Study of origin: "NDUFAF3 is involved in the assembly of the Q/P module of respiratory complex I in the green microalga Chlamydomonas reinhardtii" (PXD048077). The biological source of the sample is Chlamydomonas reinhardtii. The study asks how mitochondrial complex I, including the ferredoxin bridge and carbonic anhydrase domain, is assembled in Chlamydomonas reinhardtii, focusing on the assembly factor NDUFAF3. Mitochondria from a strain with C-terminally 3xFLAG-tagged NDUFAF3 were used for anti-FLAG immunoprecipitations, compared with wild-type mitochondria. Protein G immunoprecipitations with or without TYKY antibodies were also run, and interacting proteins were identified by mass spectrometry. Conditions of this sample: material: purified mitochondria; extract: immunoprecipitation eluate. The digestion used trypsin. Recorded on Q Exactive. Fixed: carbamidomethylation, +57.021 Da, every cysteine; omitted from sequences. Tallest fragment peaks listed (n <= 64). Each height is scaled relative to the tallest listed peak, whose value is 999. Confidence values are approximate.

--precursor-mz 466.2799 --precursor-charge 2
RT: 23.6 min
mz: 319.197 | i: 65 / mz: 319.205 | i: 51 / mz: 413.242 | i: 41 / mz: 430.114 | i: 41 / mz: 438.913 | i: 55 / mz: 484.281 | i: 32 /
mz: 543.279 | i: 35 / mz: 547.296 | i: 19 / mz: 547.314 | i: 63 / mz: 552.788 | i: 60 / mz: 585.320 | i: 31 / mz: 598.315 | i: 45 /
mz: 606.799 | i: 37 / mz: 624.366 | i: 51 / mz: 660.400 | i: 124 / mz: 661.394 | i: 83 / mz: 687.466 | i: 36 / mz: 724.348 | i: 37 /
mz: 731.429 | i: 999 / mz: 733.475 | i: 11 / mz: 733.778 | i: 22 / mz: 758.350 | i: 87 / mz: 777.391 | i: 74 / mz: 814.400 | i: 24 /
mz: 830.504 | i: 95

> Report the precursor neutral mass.
M = (m/z − 1.00728) × 2 = 930.545 Da.

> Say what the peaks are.
y7 at 731.429, y6 at 660.400, y8 at 830.504, y3 at 319.197, y5 at 547.314, int(VALE) at 413.242

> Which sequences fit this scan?
TVALEVATK, probability 0.99

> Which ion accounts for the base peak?
The m/z 731.429 peak is y7, meaning the last 7 residues (ALEVATK), charge 1+.

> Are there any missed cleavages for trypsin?
Zero missed sites.